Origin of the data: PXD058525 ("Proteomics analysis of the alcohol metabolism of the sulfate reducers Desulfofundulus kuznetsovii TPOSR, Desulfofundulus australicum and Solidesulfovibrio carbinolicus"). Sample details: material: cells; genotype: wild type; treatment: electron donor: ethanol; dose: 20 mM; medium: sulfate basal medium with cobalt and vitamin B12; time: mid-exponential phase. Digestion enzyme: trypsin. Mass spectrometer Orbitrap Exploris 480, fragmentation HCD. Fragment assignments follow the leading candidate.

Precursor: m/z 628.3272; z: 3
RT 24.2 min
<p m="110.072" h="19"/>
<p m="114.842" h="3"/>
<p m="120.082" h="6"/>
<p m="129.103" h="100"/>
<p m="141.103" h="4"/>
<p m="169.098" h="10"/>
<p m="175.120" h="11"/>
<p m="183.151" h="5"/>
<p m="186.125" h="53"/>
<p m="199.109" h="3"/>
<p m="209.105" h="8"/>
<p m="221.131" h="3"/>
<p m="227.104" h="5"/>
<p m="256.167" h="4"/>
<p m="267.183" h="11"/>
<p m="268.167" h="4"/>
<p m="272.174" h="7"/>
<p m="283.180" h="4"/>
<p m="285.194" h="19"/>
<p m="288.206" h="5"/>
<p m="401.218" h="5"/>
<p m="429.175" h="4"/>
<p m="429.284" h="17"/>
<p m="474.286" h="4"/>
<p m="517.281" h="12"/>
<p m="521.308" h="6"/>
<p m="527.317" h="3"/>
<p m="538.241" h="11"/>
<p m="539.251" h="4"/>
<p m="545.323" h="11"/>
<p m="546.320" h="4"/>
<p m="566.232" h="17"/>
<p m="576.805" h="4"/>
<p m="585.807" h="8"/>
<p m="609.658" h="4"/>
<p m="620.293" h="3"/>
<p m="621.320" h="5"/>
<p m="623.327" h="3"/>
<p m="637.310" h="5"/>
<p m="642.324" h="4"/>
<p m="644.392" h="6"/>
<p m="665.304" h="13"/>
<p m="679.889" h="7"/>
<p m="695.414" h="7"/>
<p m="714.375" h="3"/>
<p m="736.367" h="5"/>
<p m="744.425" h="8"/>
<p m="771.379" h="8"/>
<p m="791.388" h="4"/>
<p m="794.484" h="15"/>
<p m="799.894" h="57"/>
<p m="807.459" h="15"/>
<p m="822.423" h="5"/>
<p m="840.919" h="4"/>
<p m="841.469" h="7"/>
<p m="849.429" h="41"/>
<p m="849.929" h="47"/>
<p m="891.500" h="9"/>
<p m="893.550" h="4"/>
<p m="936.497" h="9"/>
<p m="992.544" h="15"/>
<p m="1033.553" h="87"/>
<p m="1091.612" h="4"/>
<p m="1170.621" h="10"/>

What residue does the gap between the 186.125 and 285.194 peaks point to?
The interval measures 99.069 and matches valine (V), residue mass 99.068.

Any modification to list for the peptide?
No, none to report.

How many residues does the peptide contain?
It has 17 residues.

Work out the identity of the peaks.
y1 +R 175.120
y2 +L 288.206
y3 +W 474.286
y4 +A 545.323
y5 +V 644.392
y6 +Y 807.459
y7 +E 936.497
y8 +P 1033.553
y8++ 517.281
y9 +H 1170.621
y9++ 585.807
y13++ 771.379
y14++ +G 799.894
y15++ +V 849.429
b2 +GK 186.125
b3 +V 285.194
b7 642.324
b12++ 620.293
y9-H2O++ 576.805
y14-NH3++ 791.388
y15-NH3++ 840.919
b2-NH3 169.098
b3-H2O 267.183
b3-NH3 268.167
internal PE-CO 199.109
internal AH 209.105
internal PE 227.104
imm. H 110.072
y15++ iso1 849.929

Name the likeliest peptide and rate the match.
GKVGANDAHPEYVAWLR (confident)
Likely also present: LKEGVPAVVTFDSIPGKK, 3+, precursor 629.03. Ions: y4 429.284, b7 695.414, y7 744.425, b8 794.484, y8 891.500, b9 893.550, y9 992.544, y10 1091.612